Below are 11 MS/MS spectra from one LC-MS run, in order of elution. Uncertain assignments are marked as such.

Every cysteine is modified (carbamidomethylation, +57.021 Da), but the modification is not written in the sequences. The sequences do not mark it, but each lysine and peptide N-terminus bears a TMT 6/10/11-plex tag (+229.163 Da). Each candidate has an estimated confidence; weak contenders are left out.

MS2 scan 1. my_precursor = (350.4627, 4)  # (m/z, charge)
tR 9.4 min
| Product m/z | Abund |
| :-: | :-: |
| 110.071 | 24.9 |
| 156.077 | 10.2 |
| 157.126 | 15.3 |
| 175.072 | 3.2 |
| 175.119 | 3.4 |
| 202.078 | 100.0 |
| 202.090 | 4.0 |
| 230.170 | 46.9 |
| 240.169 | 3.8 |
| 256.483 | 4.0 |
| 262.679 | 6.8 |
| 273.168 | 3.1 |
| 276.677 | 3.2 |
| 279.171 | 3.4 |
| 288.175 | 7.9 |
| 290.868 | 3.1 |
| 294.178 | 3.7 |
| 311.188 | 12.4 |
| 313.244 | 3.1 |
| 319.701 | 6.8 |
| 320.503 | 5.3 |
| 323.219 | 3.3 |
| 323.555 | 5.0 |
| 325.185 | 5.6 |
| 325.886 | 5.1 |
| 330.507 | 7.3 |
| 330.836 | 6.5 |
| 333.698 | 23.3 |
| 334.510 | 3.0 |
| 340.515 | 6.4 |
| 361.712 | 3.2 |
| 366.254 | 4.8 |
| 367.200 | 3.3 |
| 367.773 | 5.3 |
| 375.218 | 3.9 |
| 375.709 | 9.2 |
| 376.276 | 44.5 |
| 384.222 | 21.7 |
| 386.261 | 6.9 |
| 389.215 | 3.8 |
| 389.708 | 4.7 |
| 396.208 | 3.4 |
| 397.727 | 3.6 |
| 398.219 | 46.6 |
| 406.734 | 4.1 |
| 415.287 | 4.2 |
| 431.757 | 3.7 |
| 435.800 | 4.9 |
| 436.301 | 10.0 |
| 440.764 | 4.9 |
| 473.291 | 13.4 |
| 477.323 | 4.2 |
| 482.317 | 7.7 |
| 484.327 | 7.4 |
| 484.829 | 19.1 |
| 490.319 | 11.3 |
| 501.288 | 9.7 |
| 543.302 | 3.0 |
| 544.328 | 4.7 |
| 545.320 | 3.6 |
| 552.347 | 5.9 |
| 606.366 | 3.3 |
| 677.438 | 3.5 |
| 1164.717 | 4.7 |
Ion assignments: -
Hits: no reliable match

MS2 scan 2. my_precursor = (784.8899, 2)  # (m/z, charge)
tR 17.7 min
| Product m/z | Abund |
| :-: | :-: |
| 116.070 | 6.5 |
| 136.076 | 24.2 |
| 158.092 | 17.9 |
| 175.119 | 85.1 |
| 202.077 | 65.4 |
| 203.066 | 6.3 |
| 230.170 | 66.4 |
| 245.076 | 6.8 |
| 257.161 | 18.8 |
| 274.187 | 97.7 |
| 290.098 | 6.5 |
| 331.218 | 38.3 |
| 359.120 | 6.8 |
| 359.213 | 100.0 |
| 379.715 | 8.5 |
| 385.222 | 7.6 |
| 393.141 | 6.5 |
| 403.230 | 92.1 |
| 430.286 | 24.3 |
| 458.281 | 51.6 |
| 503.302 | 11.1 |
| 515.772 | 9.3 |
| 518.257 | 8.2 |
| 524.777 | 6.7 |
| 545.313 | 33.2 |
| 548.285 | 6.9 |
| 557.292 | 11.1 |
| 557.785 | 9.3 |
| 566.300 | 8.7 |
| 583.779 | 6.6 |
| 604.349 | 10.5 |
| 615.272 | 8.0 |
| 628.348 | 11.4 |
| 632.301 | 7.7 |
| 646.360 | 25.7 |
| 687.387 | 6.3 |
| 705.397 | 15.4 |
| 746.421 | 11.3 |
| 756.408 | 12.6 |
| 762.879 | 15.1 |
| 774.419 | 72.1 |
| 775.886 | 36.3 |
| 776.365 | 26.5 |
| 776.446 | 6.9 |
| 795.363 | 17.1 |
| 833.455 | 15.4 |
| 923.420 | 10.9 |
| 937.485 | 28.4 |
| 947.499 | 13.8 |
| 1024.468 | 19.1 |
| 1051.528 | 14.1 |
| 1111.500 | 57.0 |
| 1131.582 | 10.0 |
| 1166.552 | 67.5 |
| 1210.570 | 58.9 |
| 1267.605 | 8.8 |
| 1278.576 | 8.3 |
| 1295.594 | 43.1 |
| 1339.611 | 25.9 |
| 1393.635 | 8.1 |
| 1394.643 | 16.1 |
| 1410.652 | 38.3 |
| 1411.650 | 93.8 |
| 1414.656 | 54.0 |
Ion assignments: 175.12 -> y1+, 274.19 -> y2+, 403.23 -> y3+, 518.26 -> y4+, 632.30 -> y5+, 795.36 -> y6+, 923.42 -> y7+, 1024.47 -> y8+, 1111.50 -> y9+, 1210.57 -> y10+, 359.21 -> b1+, 458.28 -> b2+, 545.31 -> b3+, 646.36 -> b4+, 774.42 -> b5+, 937.49 -> b6+, 1051.53 -> b7+, 1166.55 -> b8+, 1295.59 -> b9+, 158.09 -> y1-NH3+, 257.16 -> y2-NH3+, 385.22 -> y3-H2O+, 615.27 -> y5-NH3+, 628.35 -> b4-H2O+, 756.41 -> b5-H2O+, 1278.58 -> b9-NH3+, 331.22 -> a1+, 430.29 -> a2+, 746.42 -> a5+, 1267.61 -> a9+, 775.89 -> precursor-H2O++, 245.08 -> int(DE), 359.12 -> int(NDE), 393.14 -> int(YND), 136.08 -> Y immonium, 230.17 -> whole tag
Hits:
  EVSTQYNDEVR	high
Explained intensity: 70%
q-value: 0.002

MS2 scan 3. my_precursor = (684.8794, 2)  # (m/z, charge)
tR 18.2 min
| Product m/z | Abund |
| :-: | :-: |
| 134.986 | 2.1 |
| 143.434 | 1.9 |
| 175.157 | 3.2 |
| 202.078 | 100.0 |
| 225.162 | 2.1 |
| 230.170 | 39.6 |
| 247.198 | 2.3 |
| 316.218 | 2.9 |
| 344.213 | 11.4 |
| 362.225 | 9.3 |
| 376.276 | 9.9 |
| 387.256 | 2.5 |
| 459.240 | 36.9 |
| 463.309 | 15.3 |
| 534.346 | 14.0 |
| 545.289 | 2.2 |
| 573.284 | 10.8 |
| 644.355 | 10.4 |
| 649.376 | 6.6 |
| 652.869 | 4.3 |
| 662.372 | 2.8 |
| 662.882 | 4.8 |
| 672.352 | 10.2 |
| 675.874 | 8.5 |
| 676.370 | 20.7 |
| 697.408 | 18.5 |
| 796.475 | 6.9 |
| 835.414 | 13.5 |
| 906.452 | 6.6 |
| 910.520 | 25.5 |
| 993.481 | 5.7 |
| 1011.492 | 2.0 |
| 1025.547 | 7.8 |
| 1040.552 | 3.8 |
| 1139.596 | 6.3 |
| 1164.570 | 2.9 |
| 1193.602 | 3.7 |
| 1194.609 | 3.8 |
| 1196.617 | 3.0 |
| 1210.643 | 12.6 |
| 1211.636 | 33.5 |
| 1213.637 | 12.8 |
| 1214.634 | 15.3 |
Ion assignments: 376.28 -> y1+, 697.41 -> y4+, 796.48 -> y5+, 910.52 -> y6+, 1025.55 -> y7+, 344.21 -> b1+, 459.24 -> b2+, 573.28 -> b3+, 672.35 -> b4+, 993.48 -> b7+, 316.22 -> a1+, 545.29 -> a3+, 644.36 -> a4+, 675.87 -> precursor-H2O++, 676.37 -> precursor-NH3++, 230.17 -> whole tag
Hits:
  NDNVSAYK	medium

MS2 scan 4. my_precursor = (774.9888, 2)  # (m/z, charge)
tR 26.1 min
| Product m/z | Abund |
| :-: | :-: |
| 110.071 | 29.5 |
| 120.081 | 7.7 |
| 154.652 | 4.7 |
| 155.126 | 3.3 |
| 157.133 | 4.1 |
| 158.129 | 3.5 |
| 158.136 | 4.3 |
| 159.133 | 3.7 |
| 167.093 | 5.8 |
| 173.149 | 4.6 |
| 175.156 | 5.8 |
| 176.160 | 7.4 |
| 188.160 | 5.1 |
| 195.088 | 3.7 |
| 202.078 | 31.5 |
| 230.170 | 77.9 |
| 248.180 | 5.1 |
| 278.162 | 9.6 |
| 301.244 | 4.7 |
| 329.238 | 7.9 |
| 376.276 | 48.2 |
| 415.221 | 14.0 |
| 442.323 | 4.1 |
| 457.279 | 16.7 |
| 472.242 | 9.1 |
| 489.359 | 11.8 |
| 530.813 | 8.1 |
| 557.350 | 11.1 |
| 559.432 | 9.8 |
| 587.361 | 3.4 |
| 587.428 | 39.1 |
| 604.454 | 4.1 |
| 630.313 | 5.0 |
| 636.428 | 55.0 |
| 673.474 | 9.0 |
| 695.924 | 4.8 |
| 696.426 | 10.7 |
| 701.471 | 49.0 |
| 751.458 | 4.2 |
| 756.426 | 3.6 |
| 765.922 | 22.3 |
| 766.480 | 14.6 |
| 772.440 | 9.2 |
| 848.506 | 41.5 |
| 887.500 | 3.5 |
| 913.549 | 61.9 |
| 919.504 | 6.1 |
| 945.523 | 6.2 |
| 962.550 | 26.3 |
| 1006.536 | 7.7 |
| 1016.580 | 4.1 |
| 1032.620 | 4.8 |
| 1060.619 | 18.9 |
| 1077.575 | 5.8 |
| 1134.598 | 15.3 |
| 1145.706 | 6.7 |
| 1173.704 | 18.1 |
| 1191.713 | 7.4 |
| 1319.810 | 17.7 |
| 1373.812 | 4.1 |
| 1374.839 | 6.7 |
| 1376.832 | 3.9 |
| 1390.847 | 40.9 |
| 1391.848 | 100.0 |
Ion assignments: 376.28 -> y1+, 489.36 -> y2+, 636.43 -> y3+, 751.46 -> y4+, 848.51 -> y5+, 962.55 -> y6+, 587.43 -> b1+, 701.47 -> b2+, 913.55 -> b4+, 457.28 -> b4++, 1060.62 -> b5+, 530.81 -> b5++, 1173.70 -> b6+, 587.36 -> b6++, 945.52 -> y6-NH3+, 559.43 -> a1+, 673.47 -> a2+, 1032.62 -> a5+, 1145.71 -> a6+, 766.48 -> precursor-NH3++, 120.08 -> F immonium, 230.17 -> whole tag
Hits:
  KNPDFIK	fairly high
Explained intensity: 54%
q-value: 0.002

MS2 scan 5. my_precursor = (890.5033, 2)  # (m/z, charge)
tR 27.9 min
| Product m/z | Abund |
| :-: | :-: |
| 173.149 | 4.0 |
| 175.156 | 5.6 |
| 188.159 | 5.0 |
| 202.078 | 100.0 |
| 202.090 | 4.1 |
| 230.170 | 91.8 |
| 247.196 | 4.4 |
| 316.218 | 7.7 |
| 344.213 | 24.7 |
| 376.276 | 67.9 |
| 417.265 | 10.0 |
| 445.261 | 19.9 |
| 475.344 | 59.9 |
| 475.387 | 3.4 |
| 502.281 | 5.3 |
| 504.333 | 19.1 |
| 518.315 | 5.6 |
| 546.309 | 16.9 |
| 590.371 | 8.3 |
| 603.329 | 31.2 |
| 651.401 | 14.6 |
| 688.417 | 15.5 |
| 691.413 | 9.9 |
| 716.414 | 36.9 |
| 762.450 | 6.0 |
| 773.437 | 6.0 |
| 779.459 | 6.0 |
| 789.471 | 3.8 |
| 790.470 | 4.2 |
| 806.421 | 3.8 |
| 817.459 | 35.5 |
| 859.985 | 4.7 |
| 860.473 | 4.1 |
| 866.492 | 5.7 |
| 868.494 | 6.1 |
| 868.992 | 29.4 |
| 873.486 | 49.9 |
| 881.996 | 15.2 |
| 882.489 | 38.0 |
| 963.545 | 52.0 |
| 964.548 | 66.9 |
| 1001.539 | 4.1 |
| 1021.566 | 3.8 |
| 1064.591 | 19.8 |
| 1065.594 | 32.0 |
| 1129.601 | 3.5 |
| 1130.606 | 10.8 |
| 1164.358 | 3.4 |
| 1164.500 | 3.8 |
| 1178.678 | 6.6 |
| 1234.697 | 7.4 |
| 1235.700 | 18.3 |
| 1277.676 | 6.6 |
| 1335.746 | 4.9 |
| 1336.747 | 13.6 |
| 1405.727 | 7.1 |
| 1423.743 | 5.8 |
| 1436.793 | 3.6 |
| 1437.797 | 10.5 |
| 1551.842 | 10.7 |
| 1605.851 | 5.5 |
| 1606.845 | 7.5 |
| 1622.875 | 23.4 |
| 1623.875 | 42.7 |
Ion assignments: 376.28 -> y1+, 504.33 -> y2+, 651.40 -> y3+, 779.46 -> y4+, 866.49 -> y5+, 963.55 -> y6+, 1064.59 -> y7+, 1234.70 -> y9+, 1335.75 -> y10+, 1436.79 -> y11+, 344.21 -> b1+, 445.26 -> b2+, 546.31 -> b3+, 603.33 -> b4+, 716.41 -> b5+, 817.46 -> b6+, 1001.54 -> b8+, 1129.60 -> b9+, 316.22 -> a1+, 417.27 -> a2+, 518.32 -> a3+, 688.42 -> a5+, 789.47 -> a6+, 882.00 -> precursor-NH3++, 230.17 -> whole tag
Hits:
  NTTGITPSQFQK	high
Explained intensity: 45%
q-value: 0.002

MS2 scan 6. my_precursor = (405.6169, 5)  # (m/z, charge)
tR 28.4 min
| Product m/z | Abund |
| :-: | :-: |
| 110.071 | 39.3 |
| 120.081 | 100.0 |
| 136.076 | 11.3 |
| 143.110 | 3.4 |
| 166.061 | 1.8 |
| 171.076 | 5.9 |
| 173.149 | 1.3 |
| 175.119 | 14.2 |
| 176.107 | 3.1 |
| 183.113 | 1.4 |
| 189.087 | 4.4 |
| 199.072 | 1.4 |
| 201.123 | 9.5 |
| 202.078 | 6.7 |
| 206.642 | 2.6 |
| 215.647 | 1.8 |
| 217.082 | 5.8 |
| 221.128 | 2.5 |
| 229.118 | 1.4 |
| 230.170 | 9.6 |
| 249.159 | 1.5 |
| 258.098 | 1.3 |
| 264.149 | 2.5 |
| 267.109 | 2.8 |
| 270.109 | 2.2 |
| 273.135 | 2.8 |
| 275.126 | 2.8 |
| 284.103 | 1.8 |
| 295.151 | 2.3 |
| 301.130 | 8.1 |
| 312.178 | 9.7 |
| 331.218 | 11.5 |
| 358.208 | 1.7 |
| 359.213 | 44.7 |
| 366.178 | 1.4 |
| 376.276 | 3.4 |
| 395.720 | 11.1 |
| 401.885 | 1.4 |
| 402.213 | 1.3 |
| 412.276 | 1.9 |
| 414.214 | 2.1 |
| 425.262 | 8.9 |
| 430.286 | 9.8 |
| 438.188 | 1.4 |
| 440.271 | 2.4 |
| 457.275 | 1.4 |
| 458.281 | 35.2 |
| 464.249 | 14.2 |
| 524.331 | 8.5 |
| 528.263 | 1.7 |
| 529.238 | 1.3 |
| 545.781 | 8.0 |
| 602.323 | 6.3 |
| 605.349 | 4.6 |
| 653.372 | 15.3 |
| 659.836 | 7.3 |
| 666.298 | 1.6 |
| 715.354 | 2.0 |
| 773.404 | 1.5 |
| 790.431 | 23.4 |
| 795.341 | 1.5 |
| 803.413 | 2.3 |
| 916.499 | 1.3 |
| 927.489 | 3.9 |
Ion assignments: 175.12 -> y1+, 312.18 -> y2+, 425.26 -> y3+, 524.33 -> y4+, 653.37 -> y5+, 790.43 -> y6+, 395.72 -> y6++, 264.15 -> y6+++, 927.49 -> y7+, 464.25 -> y7++, 545.78 -> y8++, 602.32 -> y9++, 401.89 -> y9+++, 659.84 -> y10++, 359.21 -> b1+, 458.28 -> b2+, 605.35 -> b3+, 295.15 -> y2-NH3+, 773.40 -> y6-NH3+, 440.27 -> b2-H2O+, 803.41 -> b5-H2O+, 916.50 -> b6-H2O+, 331.22 -> a1+, 430.29 -> a2+, 402.21 -> precursor-NH3^5, 189.09 -> int(TD-CO), 199.07 -> int(TD-H2O), 201.12 -> int(DL-CO), 217.08 -> int(TD), 229.12 -> int(DL), 267.11 -> int(HE), 273.14 -> int(YH-CO), 275.13 -> int(HH), 301.13 -> int(YH), 366.18 -> int(HEV), 414.21 -> int(LYH), 438.19 -> int(YHH), 529.24 -> int(DLYH), 110.07 -> H immonium, 120.08 -> F immonium, 136.08 -> Y immonium, 230.17 -> whole tag
Hits:
  EVFTDLYHHEVIHR	high
Explained intensity: 90%
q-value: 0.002

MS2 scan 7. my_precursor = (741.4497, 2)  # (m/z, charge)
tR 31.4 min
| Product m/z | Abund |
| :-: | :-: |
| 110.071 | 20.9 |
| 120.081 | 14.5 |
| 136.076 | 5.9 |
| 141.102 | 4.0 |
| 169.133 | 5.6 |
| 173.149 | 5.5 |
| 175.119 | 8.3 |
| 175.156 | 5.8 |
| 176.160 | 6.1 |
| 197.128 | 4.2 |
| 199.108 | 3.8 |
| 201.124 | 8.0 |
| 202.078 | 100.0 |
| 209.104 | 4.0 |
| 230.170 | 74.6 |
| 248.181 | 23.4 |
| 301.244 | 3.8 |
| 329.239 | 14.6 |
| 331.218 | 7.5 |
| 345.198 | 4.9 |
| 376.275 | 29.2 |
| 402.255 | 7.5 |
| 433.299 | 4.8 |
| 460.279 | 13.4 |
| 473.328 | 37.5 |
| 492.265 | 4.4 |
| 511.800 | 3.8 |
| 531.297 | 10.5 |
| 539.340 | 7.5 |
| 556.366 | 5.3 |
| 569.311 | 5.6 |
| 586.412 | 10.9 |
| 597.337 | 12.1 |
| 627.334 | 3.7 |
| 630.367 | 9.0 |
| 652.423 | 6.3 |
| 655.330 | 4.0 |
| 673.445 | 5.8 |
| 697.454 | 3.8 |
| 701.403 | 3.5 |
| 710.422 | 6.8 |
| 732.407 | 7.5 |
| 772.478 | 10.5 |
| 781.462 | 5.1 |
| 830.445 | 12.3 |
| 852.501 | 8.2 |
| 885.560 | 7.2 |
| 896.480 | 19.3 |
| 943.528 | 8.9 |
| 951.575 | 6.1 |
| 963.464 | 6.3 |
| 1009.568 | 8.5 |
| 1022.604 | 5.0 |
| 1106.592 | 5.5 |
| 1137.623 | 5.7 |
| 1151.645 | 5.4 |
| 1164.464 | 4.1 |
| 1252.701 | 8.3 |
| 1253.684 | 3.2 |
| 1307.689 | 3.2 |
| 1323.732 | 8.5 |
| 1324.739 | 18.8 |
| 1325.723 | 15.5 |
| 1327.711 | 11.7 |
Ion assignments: 376.28 -> y1+, 473.33 -> y2+, 586.41 -> y3+, 772.48 -> y5+, 885.56 -> y6+, 329.24 -> b1+, 460.28 -> b2+, 597.34 -> b3+, 710.42 -> b4+, 781.46 -> b5+, 896.48 -> b6+, 1009.57 -> b7+, 301.24 -> a1+, 110.07 -> H immonium, 230.17 -> whole tag
Hits:
  VMHLADIPK	high
Explained intensity: 38%
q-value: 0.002

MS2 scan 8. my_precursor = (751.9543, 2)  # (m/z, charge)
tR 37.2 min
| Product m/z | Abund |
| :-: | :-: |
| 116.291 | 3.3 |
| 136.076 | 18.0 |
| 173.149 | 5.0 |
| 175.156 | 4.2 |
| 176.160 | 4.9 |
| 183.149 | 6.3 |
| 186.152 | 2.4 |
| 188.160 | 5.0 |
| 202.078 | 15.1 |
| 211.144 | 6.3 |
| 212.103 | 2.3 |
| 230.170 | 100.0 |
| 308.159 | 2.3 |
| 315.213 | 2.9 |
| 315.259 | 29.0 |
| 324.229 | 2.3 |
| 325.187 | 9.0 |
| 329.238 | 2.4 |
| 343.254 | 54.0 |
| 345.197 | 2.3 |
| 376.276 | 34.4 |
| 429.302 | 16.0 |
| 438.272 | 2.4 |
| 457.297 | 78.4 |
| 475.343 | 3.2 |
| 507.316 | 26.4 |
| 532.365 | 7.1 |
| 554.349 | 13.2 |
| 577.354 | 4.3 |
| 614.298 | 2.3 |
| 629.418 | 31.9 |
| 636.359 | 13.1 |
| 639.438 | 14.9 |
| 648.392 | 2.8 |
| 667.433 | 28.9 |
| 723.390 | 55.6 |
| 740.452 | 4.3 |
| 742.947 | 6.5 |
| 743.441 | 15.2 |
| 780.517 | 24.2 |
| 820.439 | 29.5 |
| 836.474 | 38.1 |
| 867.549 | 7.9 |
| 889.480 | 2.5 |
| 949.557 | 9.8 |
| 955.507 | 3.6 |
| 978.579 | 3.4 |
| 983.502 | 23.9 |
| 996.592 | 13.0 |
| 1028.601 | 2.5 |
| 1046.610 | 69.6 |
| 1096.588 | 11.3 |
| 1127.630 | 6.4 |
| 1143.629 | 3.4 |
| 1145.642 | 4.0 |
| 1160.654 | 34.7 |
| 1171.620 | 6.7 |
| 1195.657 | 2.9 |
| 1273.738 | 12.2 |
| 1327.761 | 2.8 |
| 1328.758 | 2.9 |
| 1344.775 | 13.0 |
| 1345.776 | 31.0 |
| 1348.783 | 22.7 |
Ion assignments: 376.28 -> y1+, 507.32 -> y2+, 636.36 -> y3+, 723.39 -> y4+, 836.47 -> y5+, 949.56 -> y6+, 1046.61 -> y7+, 1160.65 -> y8+, 343.25 -> b1+, 457.30 -> b2+, 554.35 -> b3+, 667.43 -> b4+, 780.52 -> b5+, 867.55 -> b6+, 996.59 -> b7+, 1127.63 -> b8+, 1028.60 -> y7-H2O+, 1143.63 -> y8-NH3+, 978.58 -> b7-H2O+, 315.26 -> a1+, 429.30 -> a2+, 639.44 -> a4+, 742.95 -> precursor-H2O++, 743.44 -> precursor-NH3++, 183.15 -> int(PI-CO), 211.14 -> int(PI), 212.10 -> int(NP), 324.23 -> int(PII), 325.19 -> int(NPI), 438.27 -> int(NPII), 230.17 -> whole tag
Hits:
  LNPIISEMK	high
Explained intensity: 71%
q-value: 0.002

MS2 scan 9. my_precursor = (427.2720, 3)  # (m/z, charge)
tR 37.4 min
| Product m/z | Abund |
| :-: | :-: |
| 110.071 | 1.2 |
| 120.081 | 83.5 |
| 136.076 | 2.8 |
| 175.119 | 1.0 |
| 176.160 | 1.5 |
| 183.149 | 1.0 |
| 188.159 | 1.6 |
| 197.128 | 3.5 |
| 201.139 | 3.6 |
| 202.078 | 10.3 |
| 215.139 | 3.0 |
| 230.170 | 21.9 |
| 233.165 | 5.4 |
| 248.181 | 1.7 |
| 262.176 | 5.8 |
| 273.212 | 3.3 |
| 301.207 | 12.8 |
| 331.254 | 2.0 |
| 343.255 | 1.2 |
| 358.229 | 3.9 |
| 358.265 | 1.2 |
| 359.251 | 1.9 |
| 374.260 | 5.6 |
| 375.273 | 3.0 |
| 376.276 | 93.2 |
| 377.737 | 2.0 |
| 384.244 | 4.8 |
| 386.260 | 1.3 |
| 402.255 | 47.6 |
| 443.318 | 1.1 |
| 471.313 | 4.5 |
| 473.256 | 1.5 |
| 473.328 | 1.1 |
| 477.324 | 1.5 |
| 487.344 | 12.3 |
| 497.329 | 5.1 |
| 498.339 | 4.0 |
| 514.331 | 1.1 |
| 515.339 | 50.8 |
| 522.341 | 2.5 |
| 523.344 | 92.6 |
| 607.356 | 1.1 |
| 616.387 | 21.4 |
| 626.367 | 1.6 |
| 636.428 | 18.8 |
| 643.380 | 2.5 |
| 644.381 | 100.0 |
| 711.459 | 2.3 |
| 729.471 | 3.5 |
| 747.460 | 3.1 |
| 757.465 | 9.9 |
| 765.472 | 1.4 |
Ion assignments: 376.28 -> y1+, 523.34 -> y2+, 262.18 -> y2++, 636.43 -> y3+, 765.47 -> y4+, 301.21 -> b1+, 402.26 -> b2+, 515.34 -> b3+, 644.38 -> b4+, 757.47 -> b5+, 358.27 -> y1-H2O+, 359.25 -> y1-NH3+, 747.46 -> y4-H2O+, 384.24 -> b2-H2O+, 497.33 -> b3-H2O+, 626.37 -> b4-H2O+, 273.21 -> a1+, 374.26 -> a2+, 487.34 -> a3+, 616.39 -> a4+, 729.47 -> a5+, 197.13 -> int(TL-H2O), 215.14 -> int(TL), 120.08 -> F immonium, 230.17 -> whole tag
Hits:
  ATLELFK	fairly high
Explained intensity: 90%
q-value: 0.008

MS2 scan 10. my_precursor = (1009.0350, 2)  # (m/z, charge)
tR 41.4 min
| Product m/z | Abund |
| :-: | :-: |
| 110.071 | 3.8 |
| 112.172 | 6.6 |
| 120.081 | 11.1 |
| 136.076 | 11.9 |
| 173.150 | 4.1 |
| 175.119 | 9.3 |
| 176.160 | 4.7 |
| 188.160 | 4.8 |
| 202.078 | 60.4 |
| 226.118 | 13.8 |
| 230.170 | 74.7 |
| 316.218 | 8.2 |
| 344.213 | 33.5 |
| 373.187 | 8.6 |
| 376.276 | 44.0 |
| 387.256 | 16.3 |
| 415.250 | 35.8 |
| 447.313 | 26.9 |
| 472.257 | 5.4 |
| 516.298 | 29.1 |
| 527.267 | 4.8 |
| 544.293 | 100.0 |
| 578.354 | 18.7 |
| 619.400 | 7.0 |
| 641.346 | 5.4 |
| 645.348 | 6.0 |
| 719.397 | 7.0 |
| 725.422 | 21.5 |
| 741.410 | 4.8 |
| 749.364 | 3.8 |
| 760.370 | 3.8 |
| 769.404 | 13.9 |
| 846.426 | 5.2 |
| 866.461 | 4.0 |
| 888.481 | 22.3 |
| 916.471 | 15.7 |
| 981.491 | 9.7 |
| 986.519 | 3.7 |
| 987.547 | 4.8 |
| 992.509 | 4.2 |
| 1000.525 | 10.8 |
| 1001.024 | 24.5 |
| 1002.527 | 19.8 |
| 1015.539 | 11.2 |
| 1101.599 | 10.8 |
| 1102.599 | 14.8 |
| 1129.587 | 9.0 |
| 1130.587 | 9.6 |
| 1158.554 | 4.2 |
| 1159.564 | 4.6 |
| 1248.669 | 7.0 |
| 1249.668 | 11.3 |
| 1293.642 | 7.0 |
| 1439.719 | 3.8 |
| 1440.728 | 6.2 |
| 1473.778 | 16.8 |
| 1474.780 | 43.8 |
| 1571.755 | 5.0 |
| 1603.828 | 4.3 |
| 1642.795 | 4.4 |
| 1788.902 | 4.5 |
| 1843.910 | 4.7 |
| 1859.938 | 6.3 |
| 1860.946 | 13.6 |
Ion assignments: 376.28 -> y1+, 447.31 -> y2+, 578.35 -> y3+, 725.42 -> y4+, 888.48 -> y5+, 1002.53 -> y6+, 1101.60 -> y7+, 1248.67 -> y8+, 1473.78 -> y10+, 344.21 -> b1+, 415.25 -> b2+, 544.29 -> b3+, 641.35 -> b4+, 769.40 -> b5+, 916.47 -> b6+, 1015.54 -> b7+, 1129.59 -> b8+, 1439.72 -> b10+, 527.27 -> b3-NH3+, 316.22 -> a1+, 387.26 -> a2+, 516.30 -> a3+, 741.41 -> a5+, 987.55 -> a7+, 1000.53 -> precursor-NH3++, 226.12 -> int(PQ), 373.19 -> int(PQF), 472.26 -> int(PQFV), 749.36 -> int(PQFVNY), 120.08 -> F immonium, 136.08 -> Y immonium, 230.17 -> whole tag, 1001.02 -> precursor-NH3++ 13C, 1102.60 -> y7+ 13C, 1130.59 -> b8+ 13C, 1440.73 -> b10+ 13C
Hits:
  NAEPQFVNYFMAK	high
Explained intensity: 72%
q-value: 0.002

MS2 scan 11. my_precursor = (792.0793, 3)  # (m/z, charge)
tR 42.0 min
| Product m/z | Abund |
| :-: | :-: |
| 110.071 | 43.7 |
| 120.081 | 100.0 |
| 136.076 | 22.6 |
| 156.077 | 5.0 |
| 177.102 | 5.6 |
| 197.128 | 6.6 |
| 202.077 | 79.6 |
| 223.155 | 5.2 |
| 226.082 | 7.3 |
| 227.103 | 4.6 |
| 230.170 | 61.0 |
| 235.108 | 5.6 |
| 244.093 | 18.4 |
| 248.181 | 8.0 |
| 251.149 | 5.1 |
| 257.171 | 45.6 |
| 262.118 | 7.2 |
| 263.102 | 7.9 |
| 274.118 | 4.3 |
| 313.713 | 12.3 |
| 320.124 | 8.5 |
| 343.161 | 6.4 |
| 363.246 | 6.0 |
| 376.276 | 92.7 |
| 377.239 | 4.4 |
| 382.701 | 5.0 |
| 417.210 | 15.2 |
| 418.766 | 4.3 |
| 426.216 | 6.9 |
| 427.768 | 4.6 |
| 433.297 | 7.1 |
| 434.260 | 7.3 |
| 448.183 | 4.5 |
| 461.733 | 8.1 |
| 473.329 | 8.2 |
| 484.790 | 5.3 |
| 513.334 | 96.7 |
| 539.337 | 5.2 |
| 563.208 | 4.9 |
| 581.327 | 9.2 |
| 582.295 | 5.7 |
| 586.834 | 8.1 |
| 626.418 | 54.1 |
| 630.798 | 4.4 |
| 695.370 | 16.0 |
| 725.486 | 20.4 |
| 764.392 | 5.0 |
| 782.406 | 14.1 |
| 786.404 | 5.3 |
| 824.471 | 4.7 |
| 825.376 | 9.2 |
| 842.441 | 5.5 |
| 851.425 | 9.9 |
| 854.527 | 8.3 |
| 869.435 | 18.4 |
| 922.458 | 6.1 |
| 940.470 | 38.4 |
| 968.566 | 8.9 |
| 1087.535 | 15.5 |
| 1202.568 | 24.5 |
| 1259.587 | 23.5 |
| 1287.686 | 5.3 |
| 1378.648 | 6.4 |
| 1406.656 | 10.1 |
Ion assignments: 376.28 -> y1+, 513.33 -> y2+, 257.17 -> y2++, 626.42 -> y3+, 313.71 -> y3++, 725.49 -> y4+, 363.25 -> y4++, 854.53 -> y5+, 427.77 -> y5++, 968.57 -> y6+, 484.79 -> y6++, 586.83 -> y8++, 1287.69 -> y9+, 377.24 -> b1+, 434.26 -> b2+, 581.33 -> b3+, 695.37 -> b4+, 782.41 -> b5+, 869.44 -> b6+, 940.47 -> b7+, 1087.54 -> b8+, 1202.57 -> b9+, 1259.59 -> b10+, 1406.66 -> b11+, 418.77 -> y5-H2O++, 764.39 -> b5-H2O+, 851.43 -> b6-H2O+, 922.46 -> b7-H2O+, 786.40 -> precursor-NH3+++, 223.16 -> int(LH-CO), 226.08 -> int(NE-H2O), 235.11 -> int(FD-CO), 244.09 -> int(NE), 251.15 -> int(LH), 262.12 -> int(FN), 263.10 -> int(FD), 320.12 -> int(FDG), 343.16 -> int(NEV), 448.18 -> int(GFNE), 110.07 -> H immonium, 120.08 -> F immonium, 230.17 -> whole tag
Hits:
  FGFNSSAFDGFNEVLHK	high
Explained intensity: 79%
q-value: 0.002

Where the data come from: Sample source (organism): Chryseobacterium sp. P567. Sample conditions: strain: WX1; material: cells; time: 24 h; medium: doxycycline degradation medium. Protease used: trypsin. The spectra come from Orbitrap Exploris 480, and fragmentation was by HCD.